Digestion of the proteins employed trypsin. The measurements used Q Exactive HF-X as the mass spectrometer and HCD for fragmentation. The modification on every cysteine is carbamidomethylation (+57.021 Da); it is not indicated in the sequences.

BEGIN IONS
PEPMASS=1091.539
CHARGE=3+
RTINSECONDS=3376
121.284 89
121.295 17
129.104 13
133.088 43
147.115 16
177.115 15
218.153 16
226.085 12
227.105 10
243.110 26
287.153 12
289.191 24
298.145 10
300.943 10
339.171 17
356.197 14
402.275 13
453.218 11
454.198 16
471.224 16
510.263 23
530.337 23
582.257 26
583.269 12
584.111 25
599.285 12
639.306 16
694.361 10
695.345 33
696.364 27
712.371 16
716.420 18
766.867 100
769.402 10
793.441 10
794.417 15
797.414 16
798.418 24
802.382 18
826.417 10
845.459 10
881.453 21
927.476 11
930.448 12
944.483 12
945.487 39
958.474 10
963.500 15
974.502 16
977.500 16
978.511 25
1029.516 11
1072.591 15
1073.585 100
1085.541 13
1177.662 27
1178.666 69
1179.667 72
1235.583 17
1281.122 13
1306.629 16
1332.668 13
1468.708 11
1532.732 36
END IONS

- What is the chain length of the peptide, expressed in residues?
  29 amino acid residues.

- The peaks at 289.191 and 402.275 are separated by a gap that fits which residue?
  The spacing of 113.084 matches leucine or isoleucine (L/I), whose residue mass is 113.084.

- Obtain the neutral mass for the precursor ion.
  3271.595 Da, obtained as 3 × (m/z − 1.00728).

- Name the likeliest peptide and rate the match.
    QNLDQIVCDKLNIDAPEANM(+15.99)EEWGALAAK, almost certain

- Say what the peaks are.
  129.10	y1-H2O
147.12	y1
218.15	y2
226.09	b2-NH3
227.11	int PE
243.11	b2
289.19	y3
298.15	int APE
339.17	b3-NH3
356.20	b3
402.28	y4
453.22	b4-H2O
454.20	b4-NH3
471.22	b4
530.34	y6
582.26	b5-NH3
599.29	b5
694.36	b6-H2O
695.35	b6-NH3
712.37	b6
716.42	y7
766.87	y14^2
769.40	b13-NH3^2
793.44	b7-H2O
794.42	b7-NH3
802.38	y15^2
826.42	b14-H2O^2
845.46	y8
974.50	y9
1085.54	precursor-H2O^3
1235.58	y11
1281.12	y23^2
1306.63	y12
1532.73	y14

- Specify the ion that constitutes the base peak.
  m/z 766.867: y14^2, the last 14 residues (PEANMEEWGALAAK), charge 2+.

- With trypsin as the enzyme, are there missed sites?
  The peptide has 1, after K10.